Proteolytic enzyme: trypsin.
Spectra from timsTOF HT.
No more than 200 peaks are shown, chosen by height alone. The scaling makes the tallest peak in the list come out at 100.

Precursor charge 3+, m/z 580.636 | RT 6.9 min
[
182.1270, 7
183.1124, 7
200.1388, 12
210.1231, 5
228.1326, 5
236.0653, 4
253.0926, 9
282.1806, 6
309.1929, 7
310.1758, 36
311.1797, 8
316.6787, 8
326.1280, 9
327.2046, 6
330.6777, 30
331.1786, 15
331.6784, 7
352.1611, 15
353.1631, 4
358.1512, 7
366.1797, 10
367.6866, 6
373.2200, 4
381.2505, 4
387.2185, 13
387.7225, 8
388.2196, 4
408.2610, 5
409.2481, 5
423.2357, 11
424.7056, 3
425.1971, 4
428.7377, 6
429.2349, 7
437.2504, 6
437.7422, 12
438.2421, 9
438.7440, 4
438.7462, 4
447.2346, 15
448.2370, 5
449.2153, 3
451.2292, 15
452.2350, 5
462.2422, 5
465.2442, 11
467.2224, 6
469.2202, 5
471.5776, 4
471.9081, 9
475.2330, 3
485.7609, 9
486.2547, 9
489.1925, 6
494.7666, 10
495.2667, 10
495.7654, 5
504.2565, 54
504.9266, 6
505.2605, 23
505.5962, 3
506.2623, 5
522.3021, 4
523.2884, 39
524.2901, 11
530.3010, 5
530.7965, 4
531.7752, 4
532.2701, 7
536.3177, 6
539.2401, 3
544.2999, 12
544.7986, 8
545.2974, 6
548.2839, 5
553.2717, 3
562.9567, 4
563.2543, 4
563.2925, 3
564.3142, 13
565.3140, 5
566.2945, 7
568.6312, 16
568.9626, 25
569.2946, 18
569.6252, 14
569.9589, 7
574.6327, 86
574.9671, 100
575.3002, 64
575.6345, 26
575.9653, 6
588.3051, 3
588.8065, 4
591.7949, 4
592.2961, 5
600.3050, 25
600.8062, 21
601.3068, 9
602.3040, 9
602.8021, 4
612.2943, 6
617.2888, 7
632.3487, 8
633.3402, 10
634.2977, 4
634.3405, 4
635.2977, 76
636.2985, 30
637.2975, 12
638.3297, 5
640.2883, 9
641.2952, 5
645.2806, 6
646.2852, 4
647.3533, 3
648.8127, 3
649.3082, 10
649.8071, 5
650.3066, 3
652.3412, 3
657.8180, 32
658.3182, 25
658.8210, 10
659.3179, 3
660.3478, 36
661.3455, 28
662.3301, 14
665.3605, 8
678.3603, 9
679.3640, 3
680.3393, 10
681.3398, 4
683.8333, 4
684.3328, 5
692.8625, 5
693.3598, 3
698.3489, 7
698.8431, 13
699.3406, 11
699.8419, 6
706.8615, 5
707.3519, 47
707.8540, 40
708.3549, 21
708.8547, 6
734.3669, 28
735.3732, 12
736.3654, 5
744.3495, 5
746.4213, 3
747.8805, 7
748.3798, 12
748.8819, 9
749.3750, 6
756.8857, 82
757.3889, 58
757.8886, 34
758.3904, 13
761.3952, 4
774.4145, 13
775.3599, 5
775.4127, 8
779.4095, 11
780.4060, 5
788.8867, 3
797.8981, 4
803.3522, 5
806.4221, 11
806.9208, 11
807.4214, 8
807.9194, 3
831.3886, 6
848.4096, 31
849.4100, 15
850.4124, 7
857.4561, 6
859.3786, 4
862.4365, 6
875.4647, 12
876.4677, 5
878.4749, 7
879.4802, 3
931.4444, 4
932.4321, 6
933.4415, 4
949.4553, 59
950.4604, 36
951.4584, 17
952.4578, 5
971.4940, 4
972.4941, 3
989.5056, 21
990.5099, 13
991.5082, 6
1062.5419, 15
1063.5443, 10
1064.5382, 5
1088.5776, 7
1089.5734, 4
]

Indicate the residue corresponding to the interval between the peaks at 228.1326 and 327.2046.
A difference of 99.0720 is observed; it matches valine (V), residue mass 99.0684.

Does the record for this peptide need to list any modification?
No reportable modification.

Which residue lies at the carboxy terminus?
K = lysine.

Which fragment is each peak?
310.18: y2 +YK
447.23: y3 +H
504.26: y4 +G
635.30: y5 +M
734.37: y6 +V
367.69: y6^2
848.41: y7 +N
424.71: y7^2
949.46: y8 +T
475.23: y8^2
1062.54: y9 +I
531.78: y9^2
600.31: y10^2 +H
657.82: y11^2 +D
707.35: y12^2 +V
756.89: y13^2 +V
504.93: y13^3
806.42: y14^2 +V
228.13: b2 +QV
327.20: b3 +V
678.36: b6 +VDH
831.39: y7-NH3
931.44: y8-H2O
932.43: y8-NH3
591.79: y10-NH3^2
648.81: y11-H2O^2
649.31: y11-NH3^2
698.35: y12-H2O^2
698.84: y12-NH3^2
747.88: y13-H2O^2
748.38: y13-NH3^2
210.12: b2-H2O
309.19: b3-H2O
408.26: b4-H2O
409.25: b4-NH3
523.29: b5-H2O
660.35: b6-H2O
330.68: b6-H2O^2
774.41: b7-NH3
387.22: b7-H2O^2
875.46: b8-NH3
437.74: b8-H2O^2
989.51: b9-NH3
494.77: b9-H2O^2
1088.58: b10-NH3
544.30: b10-H2O^2
638.33: b12-H2O^2
706.86: b13-H2O^2
788.89: b14-NH3^2
200.14: a2
574.63: precursor-H2O^3
253.09: internal DH
326.13: internal MGH
352.16: internal VDH
358.15: internal GHY
366.18: internal DHI
425.20: internal VMGH
451.23: internal VVDH
465.24: internal VDHI
467.22: internal DHIT
489.19: internal MGHY
311.18: y2+i
331.18: b6-H2O^2+i
331.68: b6-H2O^2+2i
353.16: internal VDH+i
387.72: b7-H2O^2+i
438.24: b8-H2O^2+i
438.74: b8-H2O^2+2i
438.75: b8-H2O^2+2i
448.24: y3+i
452.24: internal VVDH+i
495.27: b9-H2O^2+i
495.77: b9-H2O^2+2i
505.26: y4+i
506.26: y4+2i
524.29: b5-H2O+i
544.80: b10-H2O^2+i
545.30: b10-H2O^2+2i
574.97: precursor-H2O^3+i
575.30: precursor-H2O^3+2i
575.63: precursor-H2O^3+3i
592.30: y10-NH3^2+i
600.81: y10^2+i
601.31: y10^2+2i
636.30: y5+i
637.30: y5+2i
649.81: y11-NH3^2+i
650.31: y11-NH3^2+2i
658.32: y11^2+i
658.82: y11^2+2i
659.32: y11^2+3i
661.35: b6-H2O+i
679.36: b6+i
699.34: y12-NH3^2+i
699.84: y12-NH3^2+2i
707.85: y12^2+i
708.35: y12^2+2i
708.85: y12^2+3i
735.37: y6+i
748.88: y13-NH3^2+i
757.39: y13^2+i
757.89: y13^2+2i
758.39: y13^2+3i
775.41: b7-NH3+i
806.92: y14^2+i
807.42: y14^2+2i
807.92: y14^2+3i
849.41: y7+i
850.41: y7+2i
876.47: b8-NH3+i
933.44: y8-NH3+i
950.46: y8+i
951.46: y8+2i
952.46: y8+3i
990.51: b9-NH3+i
991.51: b9-NH3+2i
1063.54: y9+i
1064.54: y9+2i
1089.57: b10-NH3+i

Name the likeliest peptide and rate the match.
QVVVDHITNVMGHYK
Estimated probability: 99%